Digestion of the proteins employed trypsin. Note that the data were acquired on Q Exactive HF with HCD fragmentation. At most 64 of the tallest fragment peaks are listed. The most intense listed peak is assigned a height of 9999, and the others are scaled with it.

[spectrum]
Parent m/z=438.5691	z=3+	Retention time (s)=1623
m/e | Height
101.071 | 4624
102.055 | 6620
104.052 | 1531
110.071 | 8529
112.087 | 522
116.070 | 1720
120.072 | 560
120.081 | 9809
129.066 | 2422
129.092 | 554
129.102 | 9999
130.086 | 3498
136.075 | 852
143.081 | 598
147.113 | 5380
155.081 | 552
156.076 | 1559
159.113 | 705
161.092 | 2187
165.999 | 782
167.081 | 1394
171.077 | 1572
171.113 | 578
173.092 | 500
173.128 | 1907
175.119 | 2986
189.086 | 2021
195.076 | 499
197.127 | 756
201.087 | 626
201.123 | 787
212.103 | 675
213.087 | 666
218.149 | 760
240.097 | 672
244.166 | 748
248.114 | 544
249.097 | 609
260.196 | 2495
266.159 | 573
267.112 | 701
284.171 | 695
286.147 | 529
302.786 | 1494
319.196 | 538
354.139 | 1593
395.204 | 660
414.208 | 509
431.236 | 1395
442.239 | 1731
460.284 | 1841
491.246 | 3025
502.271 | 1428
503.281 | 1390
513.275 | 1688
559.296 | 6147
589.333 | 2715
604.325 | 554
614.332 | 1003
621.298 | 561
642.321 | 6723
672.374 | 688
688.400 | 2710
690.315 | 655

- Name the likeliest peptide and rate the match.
  GRLDAELGAQQR
ID confidence: 99%
Alternative assignments: n/a

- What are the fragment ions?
  101.071: imm(Q), 102.055: imm(E), 112.087: imm(R-NH3), 175.119: y1, 286.147: y2-NH3, 414.208: y3-NH3, 431.236: y3, 442.239: b4, 502.271: y4, 513.275: b5, 559.296: y5, 642.321: b6, 672.374: y6

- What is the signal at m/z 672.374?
  Peak at m/z 672.374, assigned y6: the last 6 residues (LGAQQR), charge 1+.

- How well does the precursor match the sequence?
  Expected m/z 438.5689; deviation +0.5 ppm.

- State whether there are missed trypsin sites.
  Missed sites: 1, after R2.